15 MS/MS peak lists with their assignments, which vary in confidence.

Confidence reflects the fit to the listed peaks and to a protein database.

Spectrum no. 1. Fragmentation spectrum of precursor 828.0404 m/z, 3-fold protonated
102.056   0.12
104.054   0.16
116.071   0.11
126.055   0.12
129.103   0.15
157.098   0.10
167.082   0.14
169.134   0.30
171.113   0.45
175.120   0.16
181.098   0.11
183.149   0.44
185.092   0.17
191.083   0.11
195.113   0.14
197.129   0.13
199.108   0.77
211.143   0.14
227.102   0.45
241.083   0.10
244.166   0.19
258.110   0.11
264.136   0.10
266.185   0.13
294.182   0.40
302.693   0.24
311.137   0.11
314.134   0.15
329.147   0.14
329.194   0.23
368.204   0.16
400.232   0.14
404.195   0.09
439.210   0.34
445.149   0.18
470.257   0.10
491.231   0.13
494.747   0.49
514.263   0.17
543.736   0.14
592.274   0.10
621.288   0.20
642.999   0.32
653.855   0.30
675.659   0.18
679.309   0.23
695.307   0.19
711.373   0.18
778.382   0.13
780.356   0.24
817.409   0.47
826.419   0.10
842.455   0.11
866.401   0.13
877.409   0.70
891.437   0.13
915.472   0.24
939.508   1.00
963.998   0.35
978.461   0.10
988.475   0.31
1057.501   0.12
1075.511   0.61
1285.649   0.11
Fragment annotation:
102.056 → imm. E
104.054 → imm. M
129.103 → y1-H2O
241.083 → b2-NH3
244.166 → y2
258.110 → b2
311.137 → b3-H2O
329.147 → b3
404.195 → y3
439.210 → y8²⁺
491.231 → y4
592.274 → y5
679.309 → y6
780.356 → y7
877.409 → y8
978.461 → y9
1057.501 → y10-H2O
1075.511 → y10
1285.649 → y12
Assignment: QEAPS(+79.97)PTSSMTPLPTPTSTSC(+57.02)PK (45%); alternatively QEAPSPTSSMT(+79.97)PLPTPTSTSC(+57.02)PK (25%); alternatively QEAPSPTS(+79.97)SMTPLPTPTSTSC(+57.02)PK (5%); alternatively QEAPSPTSS(+79.97)MTPLPTPTSTSC(+57.02)PK (5%)
Positional isomers that this scan does not fully resolve.

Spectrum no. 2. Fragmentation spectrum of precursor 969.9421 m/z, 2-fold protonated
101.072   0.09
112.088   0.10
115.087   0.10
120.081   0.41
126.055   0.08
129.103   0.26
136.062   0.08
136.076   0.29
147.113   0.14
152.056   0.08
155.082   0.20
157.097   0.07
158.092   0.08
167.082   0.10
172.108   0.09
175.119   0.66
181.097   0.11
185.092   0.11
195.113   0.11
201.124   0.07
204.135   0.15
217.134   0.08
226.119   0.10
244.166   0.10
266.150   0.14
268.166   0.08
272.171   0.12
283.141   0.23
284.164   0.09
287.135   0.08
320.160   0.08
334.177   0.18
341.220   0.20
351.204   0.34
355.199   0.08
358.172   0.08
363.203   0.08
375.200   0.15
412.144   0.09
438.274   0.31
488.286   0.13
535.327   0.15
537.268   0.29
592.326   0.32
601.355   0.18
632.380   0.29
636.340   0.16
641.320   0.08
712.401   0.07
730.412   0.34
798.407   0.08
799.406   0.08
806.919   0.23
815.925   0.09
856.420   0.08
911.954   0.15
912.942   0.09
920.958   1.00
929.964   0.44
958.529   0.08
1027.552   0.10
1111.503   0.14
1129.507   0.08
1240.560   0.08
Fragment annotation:
112.088 → imm. R-NH3
158.092 → y1-NH3
175.119 → y1
287.135 → y2-NH3
358.172 → y3-NH3
375.200 → y3
412.144 → b4-H2O
488.286 → y4
592.326 → y10-H3PO4²⁺
641.320 → y10²⁺
712.401 → y6-H2O
730.412 → y6
806.919 → y14-H3PO4²⁺
920.958 → precursor-H3PO4²⁺
958.529 → y8
1027.552 → y9-H3PO4
1111.503 → b10-H3PO4
1240.560 → b11-H3PO4
Assignment: (+42.01)-ADNSLDRS(+79.97)LDEILAER (99%)
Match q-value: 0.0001

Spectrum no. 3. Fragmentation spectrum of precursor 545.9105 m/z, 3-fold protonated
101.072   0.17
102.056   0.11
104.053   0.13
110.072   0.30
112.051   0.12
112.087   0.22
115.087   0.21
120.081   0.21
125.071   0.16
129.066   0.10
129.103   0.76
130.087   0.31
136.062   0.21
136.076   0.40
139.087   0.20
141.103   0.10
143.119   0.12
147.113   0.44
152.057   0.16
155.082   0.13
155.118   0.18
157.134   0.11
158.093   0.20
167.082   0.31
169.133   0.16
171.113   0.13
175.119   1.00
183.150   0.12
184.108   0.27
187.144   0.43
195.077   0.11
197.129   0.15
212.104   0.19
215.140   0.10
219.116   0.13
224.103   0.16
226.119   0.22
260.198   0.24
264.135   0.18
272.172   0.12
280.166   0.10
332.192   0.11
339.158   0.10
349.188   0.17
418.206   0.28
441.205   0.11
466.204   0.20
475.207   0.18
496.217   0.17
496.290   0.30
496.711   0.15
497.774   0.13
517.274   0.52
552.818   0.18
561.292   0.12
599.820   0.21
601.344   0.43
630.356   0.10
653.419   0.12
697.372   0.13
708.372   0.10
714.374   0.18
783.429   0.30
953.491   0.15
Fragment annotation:
112.087 → imm. R-NH3
158.093 → y1-NH3
175.119 → y1
418.206 → y4
517.274 → y5
630.356 → y6
Assignment: KSSAS(+79.97)S(+79.97)LNAIVAGDR (30%); alternatively KSS(+79.97)ASS(+79.97)LNAIVAGDR (20%); alternatively KS(+79.97)SASS(+79.97)LNAIVAGDR (15%); alternatively KSS(+79.97)AS(+79.97)SLNAIVAGDR (10%)
Positional isomers that this scan does not fully resolve.

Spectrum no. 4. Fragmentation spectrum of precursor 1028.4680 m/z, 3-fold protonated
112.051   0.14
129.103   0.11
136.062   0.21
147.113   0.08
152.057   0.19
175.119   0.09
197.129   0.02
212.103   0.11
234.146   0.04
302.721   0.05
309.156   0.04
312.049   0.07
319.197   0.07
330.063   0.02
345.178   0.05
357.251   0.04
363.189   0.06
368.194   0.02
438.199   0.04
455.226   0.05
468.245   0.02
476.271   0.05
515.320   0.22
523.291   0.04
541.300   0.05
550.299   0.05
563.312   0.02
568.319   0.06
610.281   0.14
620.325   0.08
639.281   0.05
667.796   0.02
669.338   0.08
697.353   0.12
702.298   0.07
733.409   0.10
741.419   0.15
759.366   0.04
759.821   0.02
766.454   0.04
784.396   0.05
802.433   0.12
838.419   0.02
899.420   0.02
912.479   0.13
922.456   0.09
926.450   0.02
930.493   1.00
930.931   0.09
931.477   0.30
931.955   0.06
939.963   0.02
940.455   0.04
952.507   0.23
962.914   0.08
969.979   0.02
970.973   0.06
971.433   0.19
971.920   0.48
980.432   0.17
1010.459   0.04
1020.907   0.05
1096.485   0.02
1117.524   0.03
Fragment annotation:
129.103 → y1-H2O
147.113 → y1
319.197 → y3
468.245 → y9-NH3²⁺
515.320 → y5
541.300 → b5-H3PO4
639.281 → b5
667.796 → y12²⁺
741.419 → y7
838.419 → y8-NH3
952.507 → y9
Assignment: KLS(+79.97)TEPTQSTPPTTAESS(+79.97)QPNPEPVTAK (10%); alternatively KLS(+79.97)TEPTQST(+79.97)PPTTAESSQPNPEPVTAK (10%); alternatively KLS(+79.97)TEPTQSTPPTTAES(+79.97)SQPNPEPVTAK (10%); alternatively KLST(+79.97)EPTQSTPPTTAESS(+79.97)QPNPEPVTAK (5%)
Positional isomers that this scan does not fully resolve.

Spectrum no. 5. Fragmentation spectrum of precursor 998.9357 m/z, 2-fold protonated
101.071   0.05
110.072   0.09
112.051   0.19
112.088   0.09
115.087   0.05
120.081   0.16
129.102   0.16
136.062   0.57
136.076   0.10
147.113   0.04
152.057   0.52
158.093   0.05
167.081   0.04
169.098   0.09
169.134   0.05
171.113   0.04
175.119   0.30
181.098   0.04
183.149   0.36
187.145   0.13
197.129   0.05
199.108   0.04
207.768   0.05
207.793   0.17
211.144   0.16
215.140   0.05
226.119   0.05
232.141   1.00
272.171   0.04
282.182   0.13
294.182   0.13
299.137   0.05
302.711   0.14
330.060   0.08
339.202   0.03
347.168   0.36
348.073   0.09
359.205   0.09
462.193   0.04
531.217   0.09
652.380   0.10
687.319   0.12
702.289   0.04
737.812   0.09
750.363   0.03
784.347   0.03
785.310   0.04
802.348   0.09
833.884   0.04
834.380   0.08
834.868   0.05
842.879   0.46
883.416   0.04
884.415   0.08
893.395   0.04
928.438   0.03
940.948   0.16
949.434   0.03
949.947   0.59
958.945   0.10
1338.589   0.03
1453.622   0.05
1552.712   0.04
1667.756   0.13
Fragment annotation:
112.088 → imm. R-NH3
158.093 → y1-NH3
171.113 → internal TP-CO
175.119 → y1
181.098 → internal TP-H2O
183.149 → internal PI-CO
187.145 → a2
197.129 → b2-H2O
199.108 → internal TP
211.144 → internal PI
215.140 → b2
232.141 → y2
282.182 → internal PIA
294.182 → b3-H2O
339.202 → internal PIAG
347.168 → y3
462.193 → y4
531.217 → y5-H3PO4
687.319 → y6-H3PO4
702.289 → y13-H3PO4²⁺
737.812 → y14-H3PO4²⁺
802.348 → y7-H3PO4
834.380 → b16-H3PO4²⁺
842.879 → y16-H3PO4²⁺
949.947 → precursor-H3PO4²⁺
1552.712 → b15-H3PO4
1667.756 → b16-H3PO4
Assignment: LTPIAGSEVNDDRS(+79.97)DDGR (99%)

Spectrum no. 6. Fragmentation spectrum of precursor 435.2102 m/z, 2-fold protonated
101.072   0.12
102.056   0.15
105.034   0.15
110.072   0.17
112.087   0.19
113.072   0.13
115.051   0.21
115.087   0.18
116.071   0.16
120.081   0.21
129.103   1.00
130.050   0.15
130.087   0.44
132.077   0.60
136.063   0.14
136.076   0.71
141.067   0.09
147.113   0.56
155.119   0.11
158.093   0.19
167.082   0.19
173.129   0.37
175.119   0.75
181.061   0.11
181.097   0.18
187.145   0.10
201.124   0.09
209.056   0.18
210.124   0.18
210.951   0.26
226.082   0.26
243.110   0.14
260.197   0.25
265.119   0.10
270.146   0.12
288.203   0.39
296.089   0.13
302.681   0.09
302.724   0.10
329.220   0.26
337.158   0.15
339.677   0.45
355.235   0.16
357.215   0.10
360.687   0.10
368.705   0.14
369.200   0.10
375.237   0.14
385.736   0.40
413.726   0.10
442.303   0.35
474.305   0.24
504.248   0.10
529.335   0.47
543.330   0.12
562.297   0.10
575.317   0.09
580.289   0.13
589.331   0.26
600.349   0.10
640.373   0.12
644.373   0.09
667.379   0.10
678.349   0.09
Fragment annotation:
101.072 → imm. Q
129.103 → y1-H2O
130.087 → y1-NH3
147.113 → y1
226.082 → b2-NH3
243.110 → b2
260.197 → y2
329.220 → y3-H3PO4
442.303 → y4-H3PO4
529.335 → y5-H3PO4
Assignment: NQSLS(+79.97)LK (90%); alternatively NQS(+79.97)LSLK (10%)
Positional isomers that this scan does not fully resolve.
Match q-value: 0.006

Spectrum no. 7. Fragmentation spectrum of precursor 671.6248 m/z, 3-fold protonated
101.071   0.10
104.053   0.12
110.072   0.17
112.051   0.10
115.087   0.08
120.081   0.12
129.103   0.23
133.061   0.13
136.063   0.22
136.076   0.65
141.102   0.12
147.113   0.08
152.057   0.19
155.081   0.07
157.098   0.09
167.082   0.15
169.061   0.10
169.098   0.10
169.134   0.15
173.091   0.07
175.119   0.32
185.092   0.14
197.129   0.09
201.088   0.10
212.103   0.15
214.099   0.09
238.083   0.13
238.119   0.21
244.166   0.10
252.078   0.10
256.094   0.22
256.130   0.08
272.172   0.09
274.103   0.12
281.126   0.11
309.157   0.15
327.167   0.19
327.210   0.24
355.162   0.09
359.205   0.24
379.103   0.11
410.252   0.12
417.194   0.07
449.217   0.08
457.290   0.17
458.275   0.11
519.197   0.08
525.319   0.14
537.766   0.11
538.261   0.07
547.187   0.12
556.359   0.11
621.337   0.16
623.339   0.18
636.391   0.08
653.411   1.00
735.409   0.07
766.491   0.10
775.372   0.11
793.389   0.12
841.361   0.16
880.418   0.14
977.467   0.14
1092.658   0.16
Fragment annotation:
104.053 → imm. M
110.072 → imm. H
136.076 → imm. Y
175.119 → y1
359.205 → y3
458.275 → y4
537.766 → y10²⁺
621.337 → y5
775.372 → y7-H2O
793.389 → y7
841.361 → b8-H3PO4
880.418 → y8
977.467 → y9
Assignment: AYS(+79.97)THPMAPPSGDYVPSR (50%); alternatively AYST(+79.97)HPMAPPSGDYVPSR (35%)
Positional isomers that this scan does not fully resolve.

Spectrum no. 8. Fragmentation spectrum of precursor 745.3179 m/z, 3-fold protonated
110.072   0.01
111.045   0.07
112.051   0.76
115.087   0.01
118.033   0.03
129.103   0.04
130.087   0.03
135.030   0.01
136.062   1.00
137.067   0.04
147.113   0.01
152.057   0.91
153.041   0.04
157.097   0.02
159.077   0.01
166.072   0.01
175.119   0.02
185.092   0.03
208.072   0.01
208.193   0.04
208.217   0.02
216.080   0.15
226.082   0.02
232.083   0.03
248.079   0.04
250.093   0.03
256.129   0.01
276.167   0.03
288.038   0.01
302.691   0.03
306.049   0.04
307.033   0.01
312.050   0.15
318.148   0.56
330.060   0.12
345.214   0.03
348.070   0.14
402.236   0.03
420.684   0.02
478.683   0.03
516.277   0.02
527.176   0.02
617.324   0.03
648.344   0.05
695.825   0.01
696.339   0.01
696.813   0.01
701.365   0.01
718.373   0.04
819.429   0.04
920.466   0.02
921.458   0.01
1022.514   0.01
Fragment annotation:
129.103 → y1-H2O
130.087 → y1-NH3
147.113 → y1
345.214 → y3
402.236 → y4
516.277 → y5
617.324 → y6
718.373 → y7
819.429 → y8
920.466 → y9
Assignment: QPSTS(+79.97)PAANGAAT(+79.97)TTTTNGPTK (30%); alternatively QPS(+79.97)TS(+79.97)PAANGAATTTTTNGPTK (20%); alternatively QPST(+79.97)S(+79.97)PAANGAATTTTTNGPTK (15%); alternatively QPS(+79.97)TSPAANGAAT(+79.97)TTTTNGPTK (10%)
Positional isomers that this scan does not fully resolve.

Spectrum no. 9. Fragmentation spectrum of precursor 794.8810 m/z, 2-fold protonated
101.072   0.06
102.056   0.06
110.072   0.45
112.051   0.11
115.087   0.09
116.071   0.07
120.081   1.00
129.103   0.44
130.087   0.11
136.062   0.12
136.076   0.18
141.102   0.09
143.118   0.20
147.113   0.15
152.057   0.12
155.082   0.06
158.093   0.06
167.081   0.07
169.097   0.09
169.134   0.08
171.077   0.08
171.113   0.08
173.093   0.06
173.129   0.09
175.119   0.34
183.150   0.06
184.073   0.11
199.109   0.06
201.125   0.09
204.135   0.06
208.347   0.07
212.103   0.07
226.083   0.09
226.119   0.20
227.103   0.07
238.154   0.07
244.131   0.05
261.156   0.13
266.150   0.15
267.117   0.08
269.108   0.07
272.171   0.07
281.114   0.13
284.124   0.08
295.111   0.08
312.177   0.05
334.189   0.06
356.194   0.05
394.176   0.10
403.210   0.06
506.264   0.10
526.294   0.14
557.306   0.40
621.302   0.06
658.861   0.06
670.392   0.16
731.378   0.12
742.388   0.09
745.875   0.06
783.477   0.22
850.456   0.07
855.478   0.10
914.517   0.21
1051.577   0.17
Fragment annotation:
110.072 → imm. H
158.093 → y1-NH3
175.119 → y1
334.189 → internal PVH
356.194 → y3-NH3
526.294 → y9²⁺
557.306 → y5
658.861 → y12-H3PO4²⁺
670.392 → y6
783.477 → y7
914.517 → y8
1051.577 → y9
Assignment: SSS(+79.97)PVHMLIPSPTR (70%); alternatively S(+79.97)SSPVHMLIPSPTR (20%); alternatively SS(+79.97)SPVHMLIPSPTR (5%)
Positional isomers that this scan does not fully resolve.

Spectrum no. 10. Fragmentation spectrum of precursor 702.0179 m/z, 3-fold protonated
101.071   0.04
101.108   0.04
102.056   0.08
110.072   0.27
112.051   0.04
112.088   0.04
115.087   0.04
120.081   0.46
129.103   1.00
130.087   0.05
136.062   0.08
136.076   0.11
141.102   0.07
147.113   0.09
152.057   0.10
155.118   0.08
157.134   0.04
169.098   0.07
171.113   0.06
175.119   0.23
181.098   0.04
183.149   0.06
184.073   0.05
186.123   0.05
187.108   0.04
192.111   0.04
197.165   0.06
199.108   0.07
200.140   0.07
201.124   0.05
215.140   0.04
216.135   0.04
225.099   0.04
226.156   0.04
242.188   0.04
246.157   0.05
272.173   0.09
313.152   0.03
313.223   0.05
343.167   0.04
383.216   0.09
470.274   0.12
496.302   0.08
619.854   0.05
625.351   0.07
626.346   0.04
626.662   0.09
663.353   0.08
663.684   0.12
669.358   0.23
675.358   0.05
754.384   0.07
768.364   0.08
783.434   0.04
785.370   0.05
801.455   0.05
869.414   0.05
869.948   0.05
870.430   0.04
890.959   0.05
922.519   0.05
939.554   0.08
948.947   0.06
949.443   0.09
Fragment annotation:
101.071 → imm. Q
101.108 → imm. K
102.056 → a1
112.088 → imm. R-NH3
175.119 → y1
272.173 → y2
470.274 → y8²⁺
619.854 → y11²⁺
669.358 → precursor-H3PO4³⁺
768.364 → b7-H3PO4
922.519 → y8-NH3
939.554 → y8
Assignment: ERGQS(+79.97)LDNGKPLATERPR (90%)
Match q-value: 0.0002

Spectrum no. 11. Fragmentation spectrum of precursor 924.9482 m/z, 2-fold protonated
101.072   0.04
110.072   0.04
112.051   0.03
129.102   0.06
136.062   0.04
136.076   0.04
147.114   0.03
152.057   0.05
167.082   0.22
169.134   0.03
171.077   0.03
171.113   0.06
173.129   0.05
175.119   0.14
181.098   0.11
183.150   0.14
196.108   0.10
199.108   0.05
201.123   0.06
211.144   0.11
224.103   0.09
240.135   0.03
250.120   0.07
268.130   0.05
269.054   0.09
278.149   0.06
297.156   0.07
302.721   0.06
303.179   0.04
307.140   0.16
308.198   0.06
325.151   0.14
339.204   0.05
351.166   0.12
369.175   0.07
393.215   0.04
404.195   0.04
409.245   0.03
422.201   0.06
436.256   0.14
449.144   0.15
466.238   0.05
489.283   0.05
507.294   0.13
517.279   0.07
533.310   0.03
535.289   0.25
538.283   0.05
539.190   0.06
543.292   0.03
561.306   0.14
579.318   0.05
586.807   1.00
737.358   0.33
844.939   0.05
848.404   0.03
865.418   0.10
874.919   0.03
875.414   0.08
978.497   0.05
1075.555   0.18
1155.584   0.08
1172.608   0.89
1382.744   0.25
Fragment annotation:
101.072 → imm. Q
136.076 → imm. Y
171.077 → b2-H3PO4
171.113 → internal PT-CO
175.119 → y1
181.098 → internal PT-H2O
183.150 → internal PL-CO
199.108 → internal PT
211.144 → internal PL
268.130 → b3-H3PO4
269.054 → b2
303.179 → y2
308.198 → internal PLP
339.204 → internal PIQ
369.175 → b4-H3PO4
409.245 → internal PTPL
436.256 → internal PPIQ
449.144 → b4-H2O
466.238 → y3
533.310 → internal PPIQP
538.283 → y9²⁺
579.318 → b6-H3PO4
586.807 → y10²⁺
737.358 → y6
865.418 → y7
978.497 → y8
1075.555 → y9
1155.584 → y10-NH3
1172.608 → y10
1382.744 → y12
Assignment: TS(+79.97)PTPLPPIQPSSYQR (90%); alternatively T(+79.97)SPTPLPPIQPSSYQR (10%)
Positional isomers that this scan does not fully resolve.

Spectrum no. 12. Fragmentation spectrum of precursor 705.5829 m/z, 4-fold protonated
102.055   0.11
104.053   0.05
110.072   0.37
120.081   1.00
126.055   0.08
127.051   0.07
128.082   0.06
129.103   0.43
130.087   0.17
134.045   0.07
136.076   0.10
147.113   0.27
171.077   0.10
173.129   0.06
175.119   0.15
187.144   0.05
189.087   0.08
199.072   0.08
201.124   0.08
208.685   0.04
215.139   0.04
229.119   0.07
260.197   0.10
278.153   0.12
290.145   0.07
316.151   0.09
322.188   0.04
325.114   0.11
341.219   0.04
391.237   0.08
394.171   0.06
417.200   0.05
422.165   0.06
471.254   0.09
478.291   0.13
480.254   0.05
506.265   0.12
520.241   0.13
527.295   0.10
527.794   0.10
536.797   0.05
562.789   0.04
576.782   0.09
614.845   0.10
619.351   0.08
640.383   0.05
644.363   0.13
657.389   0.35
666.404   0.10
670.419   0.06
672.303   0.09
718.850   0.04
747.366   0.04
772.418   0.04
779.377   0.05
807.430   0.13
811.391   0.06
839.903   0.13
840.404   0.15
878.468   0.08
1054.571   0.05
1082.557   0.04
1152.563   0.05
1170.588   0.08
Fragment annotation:
102.055 → a1
104.053 → imm. M
110.072 → imm. H
120.081 → imm. F
129.103 → y1-H2O
130.087 → y1-NH3
147.113 → y1
189.087 → a2
199.072 → b2-H2O
278.153 → y2
316.151 → internal SID
391.237 → y3
417.200 → internal TSID
480.254 → internal PREP
506.265 → y4
619.351 → y5
807.430 → y7
878.468 → y8
1082.557 → y10
Assignment: ESGS(+79.97)PAPREPVVHEGQGFATSIDLMK (70%); alternatively ES(+79.97)GSPAPREPVVHEGQGFATSIDLMK (20%)
Positional isomers that this scan does not fully resolve.

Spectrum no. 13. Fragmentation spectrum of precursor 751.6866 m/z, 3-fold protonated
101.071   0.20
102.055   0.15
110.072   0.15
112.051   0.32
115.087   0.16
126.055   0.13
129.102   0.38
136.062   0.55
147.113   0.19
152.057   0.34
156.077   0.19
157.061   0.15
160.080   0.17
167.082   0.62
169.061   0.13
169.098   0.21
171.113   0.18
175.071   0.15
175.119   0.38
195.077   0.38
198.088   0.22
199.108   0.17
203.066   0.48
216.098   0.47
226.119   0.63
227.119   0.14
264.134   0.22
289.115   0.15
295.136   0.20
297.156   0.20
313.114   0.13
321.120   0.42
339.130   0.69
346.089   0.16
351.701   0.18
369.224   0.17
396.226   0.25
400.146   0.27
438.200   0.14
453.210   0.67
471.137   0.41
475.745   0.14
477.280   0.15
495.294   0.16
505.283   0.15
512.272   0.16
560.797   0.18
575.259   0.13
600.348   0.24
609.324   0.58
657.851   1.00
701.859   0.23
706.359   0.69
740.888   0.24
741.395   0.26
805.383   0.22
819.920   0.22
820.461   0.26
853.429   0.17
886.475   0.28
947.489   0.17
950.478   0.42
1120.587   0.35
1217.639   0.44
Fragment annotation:
101.071 → imm. Q
110.072 → imm. H
175.071 → a2
175.119 → y1
203.066 → b2
226.119 → internal APG
297.156 → internal QAP
400.146 → b4-H2O
512.272 → y10²⁺
560.797 → y11²⁺
600.348 → y6
609.324 → y12²⁺
657.851 → y13²⁺
740.888 → y15-H3PO4²⁺
741.395 → y15-H3PO4²⁺ isotope
819.920 → y17-H3PO4²⁺
886.475 → y9
1120.587 → y11
1217.639 → y12
Assignment: SDSQVSAPS(+79.97)PPPHSQAPGGLTR (85%)

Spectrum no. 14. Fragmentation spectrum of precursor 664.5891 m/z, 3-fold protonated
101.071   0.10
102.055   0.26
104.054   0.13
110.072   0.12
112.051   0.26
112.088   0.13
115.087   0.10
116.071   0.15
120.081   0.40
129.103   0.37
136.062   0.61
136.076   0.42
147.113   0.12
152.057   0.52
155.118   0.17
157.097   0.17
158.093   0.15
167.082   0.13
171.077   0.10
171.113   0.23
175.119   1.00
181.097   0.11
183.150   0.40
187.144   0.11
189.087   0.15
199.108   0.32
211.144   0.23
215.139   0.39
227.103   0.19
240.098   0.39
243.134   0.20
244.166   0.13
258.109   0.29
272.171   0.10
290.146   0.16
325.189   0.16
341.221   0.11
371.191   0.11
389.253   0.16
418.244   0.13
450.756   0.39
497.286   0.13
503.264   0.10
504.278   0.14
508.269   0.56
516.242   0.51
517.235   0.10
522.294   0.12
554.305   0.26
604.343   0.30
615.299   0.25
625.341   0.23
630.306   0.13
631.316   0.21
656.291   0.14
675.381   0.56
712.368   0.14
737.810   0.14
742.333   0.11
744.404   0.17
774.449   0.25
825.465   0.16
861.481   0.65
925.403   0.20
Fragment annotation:
102.055 → imm. E
112.088 → imm. R-NH3
120.081 → imm. F
136.076 → imm. Y
158.093 → y1-NH3
175.119 → y1
215.139 → a2
243.134 → b2
290.146 → y2
516.242 → y4
742.333 → y6
925.403 → y9-H3PO4
Assignment: LEFDDEGYGGS(+79.97)PEPEDR (90%)

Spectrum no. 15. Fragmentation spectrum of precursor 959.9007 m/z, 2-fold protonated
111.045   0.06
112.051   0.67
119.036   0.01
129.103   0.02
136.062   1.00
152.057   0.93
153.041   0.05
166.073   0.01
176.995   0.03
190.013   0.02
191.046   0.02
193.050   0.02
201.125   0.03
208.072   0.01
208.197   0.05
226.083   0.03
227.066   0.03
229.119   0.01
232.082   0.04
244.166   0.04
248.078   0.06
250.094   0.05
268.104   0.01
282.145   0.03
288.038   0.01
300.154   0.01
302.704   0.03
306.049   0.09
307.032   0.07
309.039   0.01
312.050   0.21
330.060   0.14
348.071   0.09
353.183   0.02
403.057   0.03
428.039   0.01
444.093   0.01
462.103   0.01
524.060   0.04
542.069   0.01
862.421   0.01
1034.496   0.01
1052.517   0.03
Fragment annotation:
129.103 → y1-H2O
201.125 → a2
229.119 → b2
244.166 → y2
282.145 → b3-H2O
300.154 → b3
353.183 → b4-H2O
Assignment: EVAAS(+79.97)NVSGGESRPSS(+79.97)PK (20%); alternatively EVAAS(+79.97)NVSGGESRPS(+79.97)SPK (5%); alternatively EVAAS(+79.97)NVSGGES(+79.97)RPSSPK (5%); alternatively EVAASNVSGGES(+79.97)RPSS(+79.97)PK (5%)
Positional isomers that this scan does not fully resolve.

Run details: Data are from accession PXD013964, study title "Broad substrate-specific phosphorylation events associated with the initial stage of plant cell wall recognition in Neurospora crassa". Biological source: Neurospora crassa. The peptides result from digestion with trypsin. Source instrument: Q Exactive.